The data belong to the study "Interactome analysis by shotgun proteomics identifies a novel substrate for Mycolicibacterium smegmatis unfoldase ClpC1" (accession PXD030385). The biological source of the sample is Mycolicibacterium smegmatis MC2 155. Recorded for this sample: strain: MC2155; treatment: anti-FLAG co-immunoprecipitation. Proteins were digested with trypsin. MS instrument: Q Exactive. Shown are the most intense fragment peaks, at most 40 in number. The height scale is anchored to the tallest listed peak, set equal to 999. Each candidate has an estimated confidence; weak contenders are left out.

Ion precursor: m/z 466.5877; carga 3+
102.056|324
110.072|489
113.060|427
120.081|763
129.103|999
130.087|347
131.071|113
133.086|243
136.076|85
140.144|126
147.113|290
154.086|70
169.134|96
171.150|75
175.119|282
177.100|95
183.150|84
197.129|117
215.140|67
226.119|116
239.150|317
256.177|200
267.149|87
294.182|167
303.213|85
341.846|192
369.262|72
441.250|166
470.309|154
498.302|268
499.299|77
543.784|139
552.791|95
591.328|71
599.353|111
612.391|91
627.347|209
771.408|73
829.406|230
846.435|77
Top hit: VRLEESDKFFK 99%
Chemical formula: C64H100N16O19
Calculated monoisotopic mass: 1396.7351 Da
Precursor mass error: +4.4 ppm
Fragment annotation: y1 147.113, y2 294.182, y3 441.250, y6 771.408, b2 256.177, b3 369.262, b4 498.302, b5 627.347, b7 829.406, b9^2 552.791, y1-H2O 129.103, y1-NH3 130.087, b2-NH3 239.150, b9-H2O^2 543.784, a4 470.309, a5 599.353, imm(E) 102.056, imm(F) 120.081